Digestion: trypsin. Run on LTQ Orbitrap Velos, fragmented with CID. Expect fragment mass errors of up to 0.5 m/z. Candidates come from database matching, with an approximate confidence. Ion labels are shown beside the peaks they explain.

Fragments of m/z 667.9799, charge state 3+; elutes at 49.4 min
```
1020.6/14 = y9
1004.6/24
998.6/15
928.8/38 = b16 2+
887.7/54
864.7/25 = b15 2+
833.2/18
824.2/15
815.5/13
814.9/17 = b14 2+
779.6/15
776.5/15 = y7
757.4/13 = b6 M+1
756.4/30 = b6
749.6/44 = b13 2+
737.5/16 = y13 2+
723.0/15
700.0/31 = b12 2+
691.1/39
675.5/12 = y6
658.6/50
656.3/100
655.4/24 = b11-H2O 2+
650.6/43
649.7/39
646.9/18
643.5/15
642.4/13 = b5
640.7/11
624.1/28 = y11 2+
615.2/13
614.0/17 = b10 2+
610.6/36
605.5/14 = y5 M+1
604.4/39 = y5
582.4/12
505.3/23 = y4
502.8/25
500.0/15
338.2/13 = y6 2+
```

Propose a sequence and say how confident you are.
EHFDINPEDETAVMVQK
Est. probability: 99%
Also possible: n/a

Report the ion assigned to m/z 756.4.
m/z 756.4 = b6; the first 6 residues (EHFDIN), charge 1+.

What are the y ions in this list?
y4, y5, y6, y7, y9, y11 and y13.

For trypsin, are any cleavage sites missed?
No.